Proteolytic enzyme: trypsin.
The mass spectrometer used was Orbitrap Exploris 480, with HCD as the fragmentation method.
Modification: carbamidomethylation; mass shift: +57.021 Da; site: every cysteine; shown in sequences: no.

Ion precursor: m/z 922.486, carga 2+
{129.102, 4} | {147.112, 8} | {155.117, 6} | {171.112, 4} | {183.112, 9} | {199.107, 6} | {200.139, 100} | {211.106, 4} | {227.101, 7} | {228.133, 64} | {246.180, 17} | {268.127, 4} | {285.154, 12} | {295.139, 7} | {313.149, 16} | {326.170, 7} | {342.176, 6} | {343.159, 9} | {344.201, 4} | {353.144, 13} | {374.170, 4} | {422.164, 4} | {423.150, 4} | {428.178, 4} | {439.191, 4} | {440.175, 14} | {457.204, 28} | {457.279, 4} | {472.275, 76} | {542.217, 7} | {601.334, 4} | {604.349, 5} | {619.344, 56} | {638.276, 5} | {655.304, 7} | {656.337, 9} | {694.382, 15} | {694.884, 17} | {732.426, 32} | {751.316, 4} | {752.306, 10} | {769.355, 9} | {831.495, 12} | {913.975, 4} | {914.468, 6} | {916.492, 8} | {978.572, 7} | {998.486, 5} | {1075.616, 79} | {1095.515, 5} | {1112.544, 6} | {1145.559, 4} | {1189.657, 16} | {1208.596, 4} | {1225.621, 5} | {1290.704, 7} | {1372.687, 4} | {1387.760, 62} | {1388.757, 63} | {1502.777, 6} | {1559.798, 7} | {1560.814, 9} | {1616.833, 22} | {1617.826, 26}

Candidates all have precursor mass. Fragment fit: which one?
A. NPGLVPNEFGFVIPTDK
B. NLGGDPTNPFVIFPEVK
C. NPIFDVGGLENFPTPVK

Answer: B, NLGGDPTNPFVIFPEVK. Matching the b and y ions to the spectrum gives 1 for A, 22 for B and 3 for C.

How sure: 0.99
Ion assignments: 129.102 [y(1)-H2O]; 147.112 [y(1)]; 171.112 [int. LG]; 199.107 [int. PT]; 200.139 [a(2)]; 211.106 [b(2)-NH3]; 227.101 [int. PE]; 228.133 [b(2)]; 246.180 [y(2)]; 268.127 [b(3)-NH3]; 285.154 [b(3)]; 295.139 [int. PTN-H2O]; 313.149 [int. PTN]; 326.170 [int. PEV]; 342.176 [b(4)]; 343.159 [int. LGGD]; 374.170 [int. FPE]; 428.178 [int. DPTN]; 439.191 [b(5)-H2O]; 440.175 [b(5)-NH3]; 457.204 [b(5)]; 457.279 [int. PFVI]; 472.275 [y(4)]; 601.334 [y(5)-H2O]; 604.349 [int. PFVIF]; 619.344 [y(5)]; 638.276 [b(7)-NH3]; 655.304 [b(7)]; 656.337 [int. PTNPFV]; 694.382 [y(12)^2]; 694.884 [y(12)^2 13C]; 732.426 [y(6)]; 831.495 [y(7)]; 913.975 [precursor-NH3^2]; 978.572 [y(8)]; 1075.616 [y(9)]; 1095.515 [b(11)-NH3]; 1189.657 [y(10)]; 1208.596 [b(12)-NH3]; 1225.621 [b(12)]; 1290.704 [y(11)]; 1372.687 [b(13)]; 1387.760 [y(12)]; 1388.757 [y(12) 13C]; 1502.777 [y(13)]; 1559.798 [y(14)]; 1560.814 [y(14) 13C]; 1616.833 [y(15)]; 1617.826 [y(15) 13C]